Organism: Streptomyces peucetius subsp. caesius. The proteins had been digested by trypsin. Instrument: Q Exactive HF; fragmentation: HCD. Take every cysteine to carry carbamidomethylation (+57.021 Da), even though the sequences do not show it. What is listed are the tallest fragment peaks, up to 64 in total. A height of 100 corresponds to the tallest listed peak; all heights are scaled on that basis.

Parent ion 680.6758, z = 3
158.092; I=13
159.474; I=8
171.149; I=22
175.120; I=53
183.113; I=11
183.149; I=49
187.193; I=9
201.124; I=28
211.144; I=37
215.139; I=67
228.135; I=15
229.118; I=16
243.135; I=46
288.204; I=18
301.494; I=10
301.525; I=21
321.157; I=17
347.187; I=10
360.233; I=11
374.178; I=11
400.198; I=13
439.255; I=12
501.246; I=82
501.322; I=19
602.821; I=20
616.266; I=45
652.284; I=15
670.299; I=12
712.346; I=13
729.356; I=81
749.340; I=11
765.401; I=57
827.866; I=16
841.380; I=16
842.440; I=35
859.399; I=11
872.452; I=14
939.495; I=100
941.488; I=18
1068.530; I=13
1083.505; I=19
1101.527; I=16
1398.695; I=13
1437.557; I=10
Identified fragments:
- y1, 175.120
- y3, 501.246
- y4, 616.266
- y5, 729.356
- y6, 842.440
- y7, 939.495
- y8, 1068.530
- y11, 1398.695
- b2, 243.135
- b9, 1101.527
- y1-NH3, 158.092
- y2-NH3, 321.157
- b9-H2O, 1083.505
- a2, 215.139
- PI-CO internal, 183.149
- EV-CO internal, 201.124
- PI internal, 211.144
- EV internal, 229.118
- VYH internal, 400.198
- PIID internal, 439.255
Putative peptide: LEVYHTQTEPIIDYYR
Estimated probability: 0.99
Runners-up: n/a
Chemical formula: C94H138N22O29; Calculated monoisotopic mass: 2039.0000 Da; Cleavages seen: 9 of 15; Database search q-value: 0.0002; Source protein: Adenylate kinase (adk, A0ABY6IA72); Neutral mass: 2039.006 Da